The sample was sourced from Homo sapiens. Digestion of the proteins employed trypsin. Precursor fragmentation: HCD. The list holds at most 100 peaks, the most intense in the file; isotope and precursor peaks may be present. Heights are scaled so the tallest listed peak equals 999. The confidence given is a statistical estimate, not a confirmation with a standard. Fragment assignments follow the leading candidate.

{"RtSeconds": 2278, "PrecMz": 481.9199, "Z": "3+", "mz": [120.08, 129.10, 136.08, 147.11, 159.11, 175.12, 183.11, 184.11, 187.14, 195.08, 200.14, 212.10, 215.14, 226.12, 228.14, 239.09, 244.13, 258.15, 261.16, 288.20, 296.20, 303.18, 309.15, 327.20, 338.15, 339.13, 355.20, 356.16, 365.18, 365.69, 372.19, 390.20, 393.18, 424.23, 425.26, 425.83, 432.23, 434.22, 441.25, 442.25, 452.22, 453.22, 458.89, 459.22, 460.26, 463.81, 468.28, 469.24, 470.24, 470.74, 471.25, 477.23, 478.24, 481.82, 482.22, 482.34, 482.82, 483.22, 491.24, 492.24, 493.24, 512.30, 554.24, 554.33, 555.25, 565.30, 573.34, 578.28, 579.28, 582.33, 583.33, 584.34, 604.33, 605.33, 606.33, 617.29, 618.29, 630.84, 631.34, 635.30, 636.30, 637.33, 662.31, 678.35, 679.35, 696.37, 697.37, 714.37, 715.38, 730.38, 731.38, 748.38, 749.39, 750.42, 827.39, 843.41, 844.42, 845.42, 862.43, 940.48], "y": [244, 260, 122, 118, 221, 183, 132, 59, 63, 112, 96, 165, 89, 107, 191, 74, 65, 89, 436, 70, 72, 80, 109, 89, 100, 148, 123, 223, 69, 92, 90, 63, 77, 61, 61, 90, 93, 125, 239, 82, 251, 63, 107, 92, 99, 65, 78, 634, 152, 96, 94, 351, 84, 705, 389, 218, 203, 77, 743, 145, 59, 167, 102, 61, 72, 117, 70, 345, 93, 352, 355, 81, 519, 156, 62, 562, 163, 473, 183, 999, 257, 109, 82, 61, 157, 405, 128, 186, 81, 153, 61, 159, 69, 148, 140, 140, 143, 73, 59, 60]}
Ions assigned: 147.11 y_1 +K | 261.16 y_2 +N | 390.20 y_3 +E | 477.23 y_4 +S | 578.28 y_5 +T | 635.30 y_6 +G | 748.38 y_7 +L | 862.43 y_8 +N | 212.10 b_2 +NP | 356.16 b_4 +SG | 469.24 b_5 +I | 582.33 b_6 +I | 696.37 b_7 +N | 129.10 y_1-H2O | 244.13 y_2-NH3 | 372.19 y_3-H2O | 459.22 y_4-H2O | 617.29 y_6-H2O | 309.15 y_6-H2O 2+ | 730.38 y_7-H2O | 365.69 y_7-H2O 2+ | 844.42 y_8-H2O | 195.08 b_2-NH3 | 338.15 b_4-H2O | 339.13 b_4-NH3 | 452.22 b_5-NH3 | 565.30 b_6-NH3 | 679.35 b_7-NH3 | 184.11 a_2 | 441.25 a_5 | 554.33 a_6 | 200.14 IN-CO internal | 228.14 IN internal | 258.15 SGI internal | 355.20 PSGI internal | 468.28 PSGII internal | 442.25 a_5 iso1 | 470.24 b_5 iso1 | 471.25 b_5 iso2 | 478.24 y_4 iso1 | 579.28 y_5 iso1 | 618.29 y_6-H2O iso1 | 636.30 y_6 iso1 | 697.37 b_7 iso1 | 731.38 y_7-H2O iso1 | 749.39 y_7 iso1
What it could be:
* NPSGIINLGTSENK - confident, 99%
Modified residues: none | Elemental formula: C60H102N18O23 | Bond coverage: 11 of 13 | Precursor neutral mass: 1442.738 Da | Order taken from the database: N1-P2, S3-G4